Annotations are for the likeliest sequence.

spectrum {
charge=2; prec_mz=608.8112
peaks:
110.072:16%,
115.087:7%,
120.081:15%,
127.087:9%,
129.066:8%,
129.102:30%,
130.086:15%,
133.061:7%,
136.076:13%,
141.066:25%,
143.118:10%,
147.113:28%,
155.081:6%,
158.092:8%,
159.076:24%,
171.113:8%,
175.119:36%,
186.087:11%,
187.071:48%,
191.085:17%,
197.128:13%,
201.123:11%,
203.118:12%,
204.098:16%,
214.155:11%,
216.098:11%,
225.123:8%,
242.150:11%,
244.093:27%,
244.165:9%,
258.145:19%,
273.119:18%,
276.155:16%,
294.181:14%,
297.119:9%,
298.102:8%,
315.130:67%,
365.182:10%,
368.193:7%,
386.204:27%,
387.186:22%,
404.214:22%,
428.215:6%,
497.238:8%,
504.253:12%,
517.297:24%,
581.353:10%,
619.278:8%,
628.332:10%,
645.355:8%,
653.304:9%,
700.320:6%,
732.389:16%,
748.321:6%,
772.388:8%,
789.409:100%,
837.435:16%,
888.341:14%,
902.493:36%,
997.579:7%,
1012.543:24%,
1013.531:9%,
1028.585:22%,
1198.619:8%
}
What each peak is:
y1: 147.113
y2: 276.155
y3: 404.214
y4: 517.297
y5: 645.355
y6: 732.389
y7: 789.409
y8: 902.493
b2: 187.071
b3: 315.130
b4: 428.215
b7: 700.320
y1-H2O: 129.102
y1-NH3: 130.086
y2-H2O: 258.145
y3-H2O: 386.204
y3-NH3: 387.186
y5-NH3: 628.332
y7-NH3: 772.388
y9-H2O: 1012.543
y9-NH3: 1013.531
b3-H2O: 297.119
b3-NH3: 298.102
a2: 159.076
internal LG-CO: 143.118
internal LG: 171.113
internal QL-CO: 214.155
internal SQ: 216.098
internal QL: 242.150
internal DQ: 244.093
internal GSQ: 273.119
Candidate: ADQLGSQLQEK
How sure: 0.99
Lower-ranked matches: none in contention
Molecular formula: C50H85N15O20 | Calculated monoisotopic mass: 1215.6095 Da | Precursor error: -1.4 ppm | Matched intensity: 63%

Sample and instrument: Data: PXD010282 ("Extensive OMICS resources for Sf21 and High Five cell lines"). Organisms in this study: Spodoptera frugiperda and Trichoplusia ni. Recorded for this sample: strain: Sf21; material: cells; extract: tryptic peptides, high pH reversed-phase prefractionated; method: MaxQuant Andromeda peak list, HCD FTMS. The peptides come from proteins digested with trypsin. These are deconvoluted peaks, so an ion of higher charge, the precursor included, can appear at its 1+ m/z.